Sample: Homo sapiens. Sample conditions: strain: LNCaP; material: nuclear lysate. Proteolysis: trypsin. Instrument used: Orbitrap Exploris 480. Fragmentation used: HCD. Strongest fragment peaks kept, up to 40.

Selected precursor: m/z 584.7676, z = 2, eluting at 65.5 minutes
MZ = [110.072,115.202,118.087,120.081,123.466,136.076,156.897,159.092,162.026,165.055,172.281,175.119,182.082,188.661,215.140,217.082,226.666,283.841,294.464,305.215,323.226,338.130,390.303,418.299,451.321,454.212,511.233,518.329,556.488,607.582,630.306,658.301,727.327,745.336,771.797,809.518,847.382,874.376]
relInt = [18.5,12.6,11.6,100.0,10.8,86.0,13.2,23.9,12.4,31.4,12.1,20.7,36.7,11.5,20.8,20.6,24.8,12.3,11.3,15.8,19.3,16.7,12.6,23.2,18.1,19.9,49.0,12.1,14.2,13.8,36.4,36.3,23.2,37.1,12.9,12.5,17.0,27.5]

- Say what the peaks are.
  120.081: Imm-F
136.076: Imm-Y
182.082: y1
217.082: int(SE)
305.215: cleaved tag
454.212: b1
511.233: b2
630.306: a3
658.301: b3
727.327: b4-H2O
745.336: b4
874.376: b5

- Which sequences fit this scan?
  [TMTpro]-C[Methylthio]GFSELY (0.95)

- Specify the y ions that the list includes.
  y1.

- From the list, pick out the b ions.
  b1, b2, b3, b4 and b5.